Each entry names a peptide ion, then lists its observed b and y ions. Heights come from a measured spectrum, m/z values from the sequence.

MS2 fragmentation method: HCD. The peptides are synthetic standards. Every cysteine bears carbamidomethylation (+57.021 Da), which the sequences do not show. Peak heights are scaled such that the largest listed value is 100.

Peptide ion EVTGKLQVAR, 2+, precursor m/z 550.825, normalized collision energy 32
175.119	15	y1
229.118	24	b2
246.156	10	y2
330.166	4	b3
345.224	14	y3
357.735	12	y6++
386.245	21	y7++
387.187	1	b4
436.769	97	y8++
473.283	42	y4
486.303	18	y9++
515.282	2	b5
586.367	89	y5
628.366	5	b6
714.462	19	y6
756.425	2	b7
771.484	59	y7
855.493	6	b8
872.531	100	y8
926.531	1	b9

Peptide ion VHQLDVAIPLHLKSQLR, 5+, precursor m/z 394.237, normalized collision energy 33
175.119	15	y1
237.135	83	b2
252.150	6	y4++
288.203	4	y2
294.515	4	y7+++
297.156	5	b5++
364.561	21	y9+++
365.193	77	b3
372.740	6	y6++
416.262	5	y3
441.269	100	y7++
446.263	4	b12+++
478.277	14	b4
497.811	28	y8++
503.294	50	y4
546.338	85	y9++
593.304	32	b5
602.880	5	y10++
631.389	78	y5
638.398	3	y11++
692.373	3	b6
744.473	75	y6
881.532	31	y7
994.616	6	y8
1091.668	6	y9

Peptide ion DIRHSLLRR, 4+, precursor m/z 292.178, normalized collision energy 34
166.114	2	y2++
175.119	75	y1
222.656	11	y3++
229.118	1	b2
261.165	16	y6+++
261.643	3	b4++
279.164	6	b7+++
279.198	25	y4++
313.198	54	y7+++
322.714	100	y5++
331.220	4	y2
350.893	22	y8+++
385.219	12	b3
391.243	37	y6++
444.304	5	y3
522.278	2	b4
557.388	2	y4
644.420	3	y5

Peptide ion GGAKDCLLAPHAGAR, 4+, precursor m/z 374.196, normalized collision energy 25
115.050	5	b2
175.119	4	y1
256.140	37	y5++
264.821	2	y8+++
295.124	2	b6++
303.178	8	y3
304.667	100	y6++
340.185	35	y7++
351.666	1	b7++
374.215	77	y4
396.727	37	y8++
429.209	4	b5
436.900	10	y12+++
453.269	4	y9++
460.579	21	y13+++
479.586	10	y14+++
511.274	16	y5
533.285	1	y10++
589.240	34	b6
590.798	5	y11++
608.326	26	y6
679.363	6	y7
702.324	11	b7
792.448	2	y8